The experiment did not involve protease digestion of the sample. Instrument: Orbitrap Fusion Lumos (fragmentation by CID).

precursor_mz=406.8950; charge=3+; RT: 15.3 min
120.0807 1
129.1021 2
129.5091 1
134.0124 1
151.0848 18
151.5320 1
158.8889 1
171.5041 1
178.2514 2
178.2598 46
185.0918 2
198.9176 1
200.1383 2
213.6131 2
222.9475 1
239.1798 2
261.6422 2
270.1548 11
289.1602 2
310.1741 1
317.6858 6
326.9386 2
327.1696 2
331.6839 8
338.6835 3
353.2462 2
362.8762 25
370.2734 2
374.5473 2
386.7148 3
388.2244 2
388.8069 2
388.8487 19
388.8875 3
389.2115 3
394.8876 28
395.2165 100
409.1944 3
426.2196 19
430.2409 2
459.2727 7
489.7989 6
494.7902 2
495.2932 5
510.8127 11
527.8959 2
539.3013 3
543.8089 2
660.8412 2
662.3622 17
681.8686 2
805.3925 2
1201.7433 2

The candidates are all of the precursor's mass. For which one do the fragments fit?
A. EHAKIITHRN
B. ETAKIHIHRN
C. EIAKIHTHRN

B

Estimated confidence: 99%
Explained peaks: 213.6131: y3++, 261.6422: y4-NH3++, 270.1548: y4++, 289.1602: y2+, 331.6839: b6-H2O++, 338.6835: y5++, 386.7148: y6-NH3++, 388.2244: b7-H2O++, 409.1944: y3-NH3+, 426.2196: y3+, 459.2727: y7++, 494.7902: y8++, 539.3013: y4+, 543.8089: b9++, 662.3622: b6-H2O+